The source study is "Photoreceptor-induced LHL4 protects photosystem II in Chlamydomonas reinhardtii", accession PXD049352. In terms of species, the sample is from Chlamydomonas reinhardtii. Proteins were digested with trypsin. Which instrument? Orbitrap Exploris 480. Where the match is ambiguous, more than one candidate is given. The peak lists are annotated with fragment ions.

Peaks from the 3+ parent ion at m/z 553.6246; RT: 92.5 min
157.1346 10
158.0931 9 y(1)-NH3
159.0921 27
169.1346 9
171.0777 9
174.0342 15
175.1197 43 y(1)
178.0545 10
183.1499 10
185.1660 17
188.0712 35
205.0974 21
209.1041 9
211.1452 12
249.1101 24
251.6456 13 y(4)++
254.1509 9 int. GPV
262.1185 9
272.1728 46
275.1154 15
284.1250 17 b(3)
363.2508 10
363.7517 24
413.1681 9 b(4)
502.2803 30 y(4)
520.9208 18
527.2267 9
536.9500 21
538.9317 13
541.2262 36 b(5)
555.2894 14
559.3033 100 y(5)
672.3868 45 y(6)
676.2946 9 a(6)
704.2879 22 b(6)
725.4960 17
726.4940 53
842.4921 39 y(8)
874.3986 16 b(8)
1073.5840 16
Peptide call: PADEQYLGLLGPVMR
Probability correct: 0.99
Mods: none
Precursor error: +1.3 ppm
Explained intensity: 46%
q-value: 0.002
Organism: Chlamydomonas reinhardtii
Precursor neutral mass: 1657.852 Da